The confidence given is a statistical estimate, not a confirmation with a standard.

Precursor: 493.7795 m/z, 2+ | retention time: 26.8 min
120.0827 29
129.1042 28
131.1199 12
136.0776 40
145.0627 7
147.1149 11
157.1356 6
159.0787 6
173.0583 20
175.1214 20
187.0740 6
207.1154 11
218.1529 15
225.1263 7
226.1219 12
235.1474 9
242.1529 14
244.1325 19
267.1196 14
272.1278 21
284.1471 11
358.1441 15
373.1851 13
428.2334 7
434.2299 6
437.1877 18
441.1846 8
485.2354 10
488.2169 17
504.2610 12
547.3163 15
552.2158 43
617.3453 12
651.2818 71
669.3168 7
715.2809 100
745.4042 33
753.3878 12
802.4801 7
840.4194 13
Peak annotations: 745.4042 = y6, 175.1214 = y1, 242.1529 = b2, 617.3453 = y5, 504.2610 = y4, 428.2334 = y7-H2O^2+, 225.1263 = b2-NH3
Possible identities:
#1 LQQLTNNR (prob. 0.90)
Modifications: none
Calculated mass: 985.5305 Da
Error: +14.1 ppm
Intensity explained: 14%
Cleavages seen: 4 of 7
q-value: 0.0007
Order not shown by the fragments: L1-Q2, T5-N7

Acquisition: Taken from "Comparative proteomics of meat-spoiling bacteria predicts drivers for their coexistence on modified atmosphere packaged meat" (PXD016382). Sample details: material: bacterial cells; medium: meat simulation medium; time: exponential growth phase. For digestion, trypsin was used. These are HCD spectra acquired on Q Exactive HF-X.